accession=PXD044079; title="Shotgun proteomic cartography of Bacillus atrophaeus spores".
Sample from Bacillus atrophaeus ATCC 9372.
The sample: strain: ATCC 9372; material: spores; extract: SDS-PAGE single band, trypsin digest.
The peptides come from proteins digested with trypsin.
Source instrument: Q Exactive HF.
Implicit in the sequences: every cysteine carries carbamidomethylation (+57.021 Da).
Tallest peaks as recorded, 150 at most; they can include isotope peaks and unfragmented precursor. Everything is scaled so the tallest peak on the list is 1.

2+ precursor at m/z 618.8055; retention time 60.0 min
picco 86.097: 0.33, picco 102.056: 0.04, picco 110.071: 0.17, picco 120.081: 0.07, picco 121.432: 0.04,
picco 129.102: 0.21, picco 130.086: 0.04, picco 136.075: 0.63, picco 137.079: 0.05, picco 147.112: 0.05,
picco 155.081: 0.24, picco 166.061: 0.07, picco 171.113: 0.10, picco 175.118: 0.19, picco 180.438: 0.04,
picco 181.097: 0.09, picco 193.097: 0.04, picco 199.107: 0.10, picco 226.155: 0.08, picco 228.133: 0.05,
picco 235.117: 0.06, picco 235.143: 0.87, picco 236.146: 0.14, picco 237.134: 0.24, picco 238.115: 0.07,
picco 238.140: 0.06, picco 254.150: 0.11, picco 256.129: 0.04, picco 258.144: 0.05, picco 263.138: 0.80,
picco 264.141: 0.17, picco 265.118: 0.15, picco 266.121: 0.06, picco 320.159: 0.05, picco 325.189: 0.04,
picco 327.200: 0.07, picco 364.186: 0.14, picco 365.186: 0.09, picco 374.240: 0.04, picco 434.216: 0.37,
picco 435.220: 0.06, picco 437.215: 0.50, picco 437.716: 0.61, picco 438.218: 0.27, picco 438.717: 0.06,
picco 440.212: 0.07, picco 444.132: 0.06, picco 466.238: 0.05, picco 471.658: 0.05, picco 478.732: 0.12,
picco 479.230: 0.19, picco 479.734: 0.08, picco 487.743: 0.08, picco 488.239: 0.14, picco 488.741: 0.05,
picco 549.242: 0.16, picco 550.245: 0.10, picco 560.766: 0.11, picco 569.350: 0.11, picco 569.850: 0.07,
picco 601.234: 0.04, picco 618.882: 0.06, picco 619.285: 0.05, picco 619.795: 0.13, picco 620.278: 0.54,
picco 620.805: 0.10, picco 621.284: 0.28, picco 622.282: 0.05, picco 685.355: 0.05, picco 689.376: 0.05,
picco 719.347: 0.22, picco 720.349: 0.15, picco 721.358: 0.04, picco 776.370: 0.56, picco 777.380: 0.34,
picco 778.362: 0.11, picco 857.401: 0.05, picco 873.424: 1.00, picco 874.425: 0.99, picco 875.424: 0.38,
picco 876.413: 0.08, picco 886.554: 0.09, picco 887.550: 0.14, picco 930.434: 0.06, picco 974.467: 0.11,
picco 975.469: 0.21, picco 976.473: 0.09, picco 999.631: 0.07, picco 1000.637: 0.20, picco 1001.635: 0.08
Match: VYTPGVADVCR (prob. 0.99)
Mods: only the fixed ones
Elemental formula: C53H85N15O17S
Mass error: -0.3 ppm
Bonds covered: 7 of 10
Source protein: NAD-dependent malic enzyme (Conversion of malate into pyruvate) (BATR1942_10060, A0ABN3ZAC8)
Position in protein: 111-121
Taxon: Bacillus atrophaeus
Order not fixed by the main ion series: V1-Y2, V6-A7, V9-C10
Peak labels: 136.075: imm Y; 137.079: imm Y+i; 155.081: int(PG); 171.113: int(VA); 175.118: y1; 181.097: int(TP-H2O); 199.107: int(TP); 228.133: int(GVA); 235.143: a2; 236.146: a2+i; 254.150: int(PGV); 256.129: int(TPG); 263.138: b2; 264.141: b2+i; 265.118: int(YT); 266.121: int(YT)+i; 364.186: b3; 434.216: y3; 435.220: y3+i; 437.215: y8^2; 440.212: int(PGVAD); 478.732: y9-H2O^2; 479.230: y9-NH3^2; 479.734: y9-NH3^2+i; 487.743: y9^2; 549.242: y4; 550.245: y4+i; 719.347: y6; 720.349: y6+i; 721.358: y6+2i; 776.370: y7; 777.380: y7+i; 873.424: y8; 874.425: y8+i; 875.424: y8+2i; 974.467: y9